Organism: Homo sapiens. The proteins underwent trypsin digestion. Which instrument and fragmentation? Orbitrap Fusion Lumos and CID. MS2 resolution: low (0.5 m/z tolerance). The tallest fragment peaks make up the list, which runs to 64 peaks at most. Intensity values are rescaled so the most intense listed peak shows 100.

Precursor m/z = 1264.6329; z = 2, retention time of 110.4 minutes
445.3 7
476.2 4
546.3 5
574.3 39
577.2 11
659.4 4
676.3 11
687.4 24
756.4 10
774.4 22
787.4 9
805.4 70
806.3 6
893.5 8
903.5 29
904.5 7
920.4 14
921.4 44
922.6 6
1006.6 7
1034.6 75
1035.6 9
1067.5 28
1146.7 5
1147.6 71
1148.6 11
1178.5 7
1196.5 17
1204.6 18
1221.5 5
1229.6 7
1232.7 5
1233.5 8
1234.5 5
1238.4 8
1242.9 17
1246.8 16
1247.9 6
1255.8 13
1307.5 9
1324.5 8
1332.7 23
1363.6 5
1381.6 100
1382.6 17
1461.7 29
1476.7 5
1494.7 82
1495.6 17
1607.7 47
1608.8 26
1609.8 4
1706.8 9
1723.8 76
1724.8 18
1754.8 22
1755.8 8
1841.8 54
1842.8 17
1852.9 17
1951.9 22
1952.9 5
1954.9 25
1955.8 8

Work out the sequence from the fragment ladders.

Precursor (2+) at m/z 1264.6329: neutral mass 2527.251 Da.

From a start of water plus a proton (19.018), the y ions read from the C-terminal end:
y? 476.2: +457.2 = a gap of unknown composition
y? 577.2: +101.0 = T
y? 676.3: +99.1 = V
y? 805.4: +129.1 = E
y? 920.4: +115.0 = D
y? 1067.5: +147.1 = F
y? 1196.5: +129.0 = E
y? 1324.5: +128.0 = Q
y? 1381.6: +57.1 = G
y? 1494.7: +113.1 = L/I
y? 1607.7: +113.0 = L/I
y? 1754.8: +147.1 = F
y? 1841.8: +87.0 = S
y? 1954.9: +113.1 = L/I
From: last y ion; to: whole peptide (MH+); difference: 573.4 = a gap of unknown composition

Here is the b series, read from the N-terminus and starting from a proton (1.007):
b2 445.3: +444.3 = a gap that fits N + T, or Q + S, after taking off the terminal +229.16 (order open)
b3 574.3: +129.0 = E
b4 687.4: +113.1 = L/I
b5 774.4: +87.0 = S
b6 921.4: +147.0 = F
b7 1034.6: +113.2 = L/I
b8 1147.6: +113.0 = L/I
b9 1204.6: +57.0 = G
b10 1332.7: +128.1 = Q
b11 1461.7: +129.0 = E
b13 1723.8: +262.1 = a gap that fits D + F, or D + M(+15.99), or M + M, or V + Y (order open)
b14 1852.9: +129.1 = E
b15 1951.9: +99.0 = V

Result: (444.3 Da)ELSFLLGQEFDEVT(457.2 Da), incomplete where a mass is shown. L stands for leucine or isoleucine, which have the same mass.

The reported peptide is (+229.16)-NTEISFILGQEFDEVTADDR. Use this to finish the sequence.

Gap 444.3 -> (+229.16)-NT (444.254)
Gap 457.2 -> ADDR (457.192)
Peptide mass: 2527.228 Da (calculated).

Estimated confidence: high, 99%
What each peak is: {"476.2": "y4", "577.2": "y5", "676.3": "y6", "805.4": "y7", "920.4": "y8", "1067.5": "y9", "1196.5": "y10", "1324.5": "y11", "1381.6": "y12", "1494.7": "y13", "1607.7": "y14", "1754.8": "y15", "1841.8": "y16", "1954.9": "y17", "445.3": "b2", "574.3": "b3", "687.4": "b4", "774.4": "b5", "921.4": "b6", "1034.6": "b7", "1147.6": "b8", "1204.6": "b9", "1332.7": "b10", "1461.7": "b11", "1723.8": "b13", "1852.9": "b14", "1951.9": "b15", "787.4": "y7-H2O", "1178.5": "y10-H2O", "1307.5": "y11-NH3", "1363.6": "y12-H2O", "1476.7": "y13-H2O", "756.4": "b5-H2O", "903.5": "b6-H2O", "1706.8": "b13-NH3", "546.3": "a3", "893.5": "a6", "1006.6": "a7", "1255.8": "precursor-H2O^2", "806.3": "y7 13C", "922.6": "b6 13C", "1035.6": "b7 13C", "1148.6": "b8 13C", "1382.6": "y12 13C", "1495.6": "y13 13C", "1724.8": "b13 13C", "1755.8": "y15 13C", "1842.8": "y16 13C", "1952.9": "b15 13C", "1955.8": "y17 13C"}